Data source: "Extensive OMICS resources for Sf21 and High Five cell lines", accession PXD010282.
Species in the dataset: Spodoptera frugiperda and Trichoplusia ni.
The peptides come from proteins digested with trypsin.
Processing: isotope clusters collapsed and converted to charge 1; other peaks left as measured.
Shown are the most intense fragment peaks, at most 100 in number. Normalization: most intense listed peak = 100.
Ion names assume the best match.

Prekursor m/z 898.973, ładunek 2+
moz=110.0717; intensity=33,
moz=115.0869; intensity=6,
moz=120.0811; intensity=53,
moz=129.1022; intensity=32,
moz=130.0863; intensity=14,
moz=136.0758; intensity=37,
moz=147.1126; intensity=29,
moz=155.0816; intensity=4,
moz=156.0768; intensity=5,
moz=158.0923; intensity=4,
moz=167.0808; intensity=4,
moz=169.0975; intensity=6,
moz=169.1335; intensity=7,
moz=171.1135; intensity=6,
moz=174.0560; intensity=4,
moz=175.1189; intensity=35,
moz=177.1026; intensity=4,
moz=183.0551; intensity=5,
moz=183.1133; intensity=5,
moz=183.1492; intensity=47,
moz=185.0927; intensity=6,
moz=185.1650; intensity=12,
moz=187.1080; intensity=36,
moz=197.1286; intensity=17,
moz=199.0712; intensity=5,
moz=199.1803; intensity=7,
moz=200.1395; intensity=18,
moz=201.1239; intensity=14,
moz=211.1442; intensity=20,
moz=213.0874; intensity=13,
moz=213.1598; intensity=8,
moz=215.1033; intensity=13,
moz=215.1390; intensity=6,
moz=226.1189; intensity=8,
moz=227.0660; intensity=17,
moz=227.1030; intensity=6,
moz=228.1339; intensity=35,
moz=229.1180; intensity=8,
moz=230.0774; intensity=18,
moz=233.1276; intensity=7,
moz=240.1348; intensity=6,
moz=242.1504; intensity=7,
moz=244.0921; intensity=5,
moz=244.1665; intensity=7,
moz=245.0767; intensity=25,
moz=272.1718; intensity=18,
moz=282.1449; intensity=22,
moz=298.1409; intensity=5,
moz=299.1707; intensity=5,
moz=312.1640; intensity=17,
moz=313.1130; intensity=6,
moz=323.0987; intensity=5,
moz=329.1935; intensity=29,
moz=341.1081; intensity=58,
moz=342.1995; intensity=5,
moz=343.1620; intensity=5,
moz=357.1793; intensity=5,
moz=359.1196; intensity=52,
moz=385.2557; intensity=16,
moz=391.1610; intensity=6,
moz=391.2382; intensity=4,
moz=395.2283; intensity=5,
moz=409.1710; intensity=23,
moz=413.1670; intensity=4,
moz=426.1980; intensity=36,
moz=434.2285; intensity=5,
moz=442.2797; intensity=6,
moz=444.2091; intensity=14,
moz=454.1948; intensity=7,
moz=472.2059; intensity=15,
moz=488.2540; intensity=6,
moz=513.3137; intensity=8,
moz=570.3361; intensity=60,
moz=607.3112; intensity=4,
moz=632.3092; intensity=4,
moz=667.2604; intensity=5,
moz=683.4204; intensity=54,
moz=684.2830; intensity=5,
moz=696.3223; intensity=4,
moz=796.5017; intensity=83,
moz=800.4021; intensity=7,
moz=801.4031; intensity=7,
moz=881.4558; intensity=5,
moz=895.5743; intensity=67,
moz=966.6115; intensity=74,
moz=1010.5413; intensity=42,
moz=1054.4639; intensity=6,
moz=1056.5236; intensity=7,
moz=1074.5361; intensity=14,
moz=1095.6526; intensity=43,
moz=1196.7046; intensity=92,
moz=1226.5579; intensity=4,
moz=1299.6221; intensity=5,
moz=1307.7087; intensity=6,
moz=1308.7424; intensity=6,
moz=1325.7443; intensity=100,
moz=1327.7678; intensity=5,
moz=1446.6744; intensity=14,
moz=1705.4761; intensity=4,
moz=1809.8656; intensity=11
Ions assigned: 175.1189 -> y1 | 272.1718 -> y2 | 329.1935 -> y3 | 442.2797 -> y4 | 513.3137 -> y5 | 570.3361 -> y6 | 683.4204 -> y7 | 796.5017 -> y8 | 895.5743 -> y9 | 966.6115 -> y10 | 1095.6526 -> y11 | 1196.7046 -> y12 | 1325.7443 -> y13 | 245.0767 -> b2 | 359.1196 -> b3 | 472.2059 -> b4 | 158.0923 -> y1-17 | 312.1640 -> y3-17 | 227.0660 -> b2-18 | 341.1081 -> b3-18 | 454.1948 -> b4-18 | 684.2830 -> b6-18 | 444.2091 -> a4 | 155.0816 -> GP internal | 171.1135 -> AV internal | 185.1650 -> VI-28 internal | 200.1395 -> NI-28 internal | 213.1598 -> VI internal | 228.1339 -> NI internal | 230.0774 -> DN internal | 242.1504 -> IGA internal | 299.1707 -> GAIG internal | 343.1620 -> DNI internal | 357.1793 -> NIE internal
Match: EDNIETEAVIIGAIGPR, 99%
Molecular formula: C77H129N21O28
Share of listed intensity explained: 56%
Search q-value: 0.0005
Neutral mass: 1795.931 Da
Order taken from the database: E1-D2